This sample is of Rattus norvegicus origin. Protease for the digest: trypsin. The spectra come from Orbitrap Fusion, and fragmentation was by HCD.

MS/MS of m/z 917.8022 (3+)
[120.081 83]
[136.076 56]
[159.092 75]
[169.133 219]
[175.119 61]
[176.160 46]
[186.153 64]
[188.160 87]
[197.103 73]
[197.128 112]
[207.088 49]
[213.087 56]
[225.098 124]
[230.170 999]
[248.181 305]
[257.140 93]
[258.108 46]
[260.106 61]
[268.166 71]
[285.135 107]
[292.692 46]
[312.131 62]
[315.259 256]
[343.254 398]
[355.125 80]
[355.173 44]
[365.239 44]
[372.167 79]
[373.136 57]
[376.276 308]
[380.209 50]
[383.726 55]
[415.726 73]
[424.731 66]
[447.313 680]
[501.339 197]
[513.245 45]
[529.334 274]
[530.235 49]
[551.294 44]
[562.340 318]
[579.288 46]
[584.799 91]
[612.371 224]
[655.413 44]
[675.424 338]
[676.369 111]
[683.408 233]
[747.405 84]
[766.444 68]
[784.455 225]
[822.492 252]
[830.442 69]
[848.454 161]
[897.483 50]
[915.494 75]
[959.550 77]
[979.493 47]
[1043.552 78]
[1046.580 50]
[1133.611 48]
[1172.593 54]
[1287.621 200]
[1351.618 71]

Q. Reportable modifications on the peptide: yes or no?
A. Yes, it bears a TMT 6/10/11-plex tag on the N-terminus, oxidation on M3 and a TMT 6/10/11-plex tag on K20.

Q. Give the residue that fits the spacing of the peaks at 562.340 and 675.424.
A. The difference is 113.084, which corresponds to leucine or isoleucine (L/I), residue mass 113.084.

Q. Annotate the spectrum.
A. tag ion 230.170 | y2 447.313 | b1 343.254 | y4 675.424 | y3 562.340 | y1 376.276 | b2 529.334 | a1 315.259 | y5 822.492 | b4-CH4SO 683.408 | b5-CH4SO 784.455 | b3-CH4SO 612.371 | internal PV-CO 169.133 | b9-CH4SO 1287.621 | a2 501.339 | b5 848.454 | internal SH 225.098 | internal PV 197.128 | b3 676.369 | internal HF 285.135 | internal HF-CO 257.140 | b4 747.405 | imm F 120.081 | internal QED-H2O 355.125 | internal SHF 372.167 | b7-CH4SO 1043.552 | y6 959.550 | b6-CH4SO 915.494 | imm W 159.092 | internal SH-CO 197.103 | b9 1351.618 | internal PVA 268.166 | b5-H2O 830.442 | internal SSH 312.131 | internal MQ 260.106 | internal QED 373.136 | internal DP 213.087 | b8-CH4SO 1172.593 | y7 1046.580 | internal SH-H2O 207.088 | y8 1133.611 | b6 979.493 | internal QE 258.108 | internal PVASSH 579.288 | internal HFID 513.245

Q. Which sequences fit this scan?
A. [TMT6plex]-LWM[Oxidation]ATMQEDPVASSHFIDAK[TMT6plex] 0.99

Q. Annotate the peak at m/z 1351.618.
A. Identity of m/z 1351.618: b9 - the first 9 residues (LWMATMQED), charge 1+.

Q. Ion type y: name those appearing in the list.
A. y1, y2, y3, y4, y5, y6, y7 and y8.